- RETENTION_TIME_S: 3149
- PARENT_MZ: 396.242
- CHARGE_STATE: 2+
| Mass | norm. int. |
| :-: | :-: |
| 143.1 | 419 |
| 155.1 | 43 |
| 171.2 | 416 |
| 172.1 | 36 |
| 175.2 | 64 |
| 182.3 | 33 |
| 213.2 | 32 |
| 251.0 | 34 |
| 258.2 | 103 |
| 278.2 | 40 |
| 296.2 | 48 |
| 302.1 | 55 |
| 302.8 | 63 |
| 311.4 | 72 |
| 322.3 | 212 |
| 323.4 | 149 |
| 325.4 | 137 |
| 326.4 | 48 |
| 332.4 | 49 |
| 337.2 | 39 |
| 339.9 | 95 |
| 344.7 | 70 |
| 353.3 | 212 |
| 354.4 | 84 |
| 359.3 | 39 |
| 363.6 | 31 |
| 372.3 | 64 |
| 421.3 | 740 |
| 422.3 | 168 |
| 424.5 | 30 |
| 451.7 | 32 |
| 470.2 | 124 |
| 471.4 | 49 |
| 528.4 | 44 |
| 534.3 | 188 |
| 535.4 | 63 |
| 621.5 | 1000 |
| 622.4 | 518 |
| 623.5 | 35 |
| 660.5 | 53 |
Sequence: GISLVFR
Confidence in the match: near certain, 98%
Not ruled out: -
Mods: none
Calculated mass: 790.4701 Da
Share of listed intensity explained: 74%
Backbone bonds with an ion: 5 of 6
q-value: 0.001
Termini: one end was not made by the enzyme
Assigned peaks: 175.2 = y1+ +R; 322.3 = y2+ +F; 421.3 = y3+ +V; 534.3 = y4+ +L; 621.5 = y5+ +S; 171.2 = b2+ +GI; 258.2 = b3+ +S; 470.2 = b5+ +LV; 353.3 = b4-H2O+; 143.1 = a2+; 422.3 = y3+ isotope; 535.4 = y4+ isotope; 622.4 = y5+ isotope

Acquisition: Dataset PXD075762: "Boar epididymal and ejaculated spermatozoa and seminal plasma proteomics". Organism of origin: Sus scrofa domesticus. Sample conditions: strain: Pietrain; material: ejaculated spermatozoa; health: mature fertile; fraction: gel band 18; extract: SDS extraction, SDS-PAGE in-gel tryptic digest. Digest: trypsin. Spectra were acquired by CID fragmentation; the instrument was LTQ Orbitrap Velos. Fragment tolerance: 0.5 m/z.